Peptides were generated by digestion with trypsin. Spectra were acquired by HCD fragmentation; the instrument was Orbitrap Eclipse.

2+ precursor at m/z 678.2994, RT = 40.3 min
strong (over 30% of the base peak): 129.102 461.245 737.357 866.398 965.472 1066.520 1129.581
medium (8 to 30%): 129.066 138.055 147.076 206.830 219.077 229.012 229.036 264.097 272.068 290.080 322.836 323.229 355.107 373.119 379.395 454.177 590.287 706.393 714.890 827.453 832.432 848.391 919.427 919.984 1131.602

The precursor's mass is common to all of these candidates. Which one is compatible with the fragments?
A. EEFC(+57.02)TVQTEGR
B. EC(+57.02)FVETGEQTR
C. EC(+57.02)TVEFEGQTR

EC(+57.02)TVEFEGQTR, candidate C.

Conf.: 0.99
Fragment assignments: {"272.068": "b2-H2O", "290.080": "b2", "373.119": "b3-H2O", "461.245": "y4", "590.287": "y5", "737.357": "y6", "848.391": "y7-H2O", "866.398": "y7", "965.472": "y8", "1066.520": "y9"}